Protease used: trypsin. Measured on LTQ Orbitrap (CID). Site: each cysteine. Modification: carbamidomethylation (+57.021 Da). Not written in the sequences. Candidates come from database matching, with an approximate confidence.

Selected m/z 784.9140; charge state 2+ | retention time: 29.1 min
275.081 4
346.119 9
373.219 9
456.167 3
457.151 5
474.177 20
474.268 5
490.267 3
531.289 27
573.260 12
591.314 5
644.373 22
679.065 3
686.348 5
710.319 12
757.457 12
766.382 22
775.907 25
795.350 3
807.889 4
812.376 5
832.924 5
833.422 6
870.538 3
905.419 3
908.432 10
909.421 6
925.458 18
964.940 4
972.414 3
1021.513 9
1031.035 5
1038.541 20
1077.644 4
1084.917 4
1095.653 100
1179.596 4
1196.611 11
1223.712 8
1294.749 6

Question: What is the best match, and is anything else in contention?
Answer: CNAQPQLIIGTPTR (very high, 99%)

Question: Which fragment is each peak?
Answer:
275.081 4 b2
346.119 9 b3
373.219 9 y3
456.167 3 b4-18
457.151 5 b4-17
474.177 20 b4
474.268 5 y4
490.267 3 none
531.289 27 y5
573.260 12 none
591.314 5 none
644.373 22 y6
679.065 3 none
686.348 5 none
710.319 12 none
757.457 12 y7
766.382 22 none
775.907 25 parent-18^2+
795.350 3 b7-17
807.889 4 none
812.376 5 b7
832.924 5 none
833.422 6 none
870.538 3 y8
905.419 3 none
908.432 10 b8-17
909.421 6 none
925.458 18 b8
964.940 4 none
972.414 3 none
1021.513 9 b9-17
1031.035 5 none
1038.541 20 b9
1077.644 4 y10-18
1084.917 4 none
1095.653 100 y10
1179.596 4 none
1196.611 11 b11
1223.712 8 y11
1294.749 6 y12

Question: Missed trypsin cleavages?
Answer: Missed sites: 0.

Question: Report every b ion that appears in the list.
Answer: b2, b3, b4, b7, b8, b9 and b11.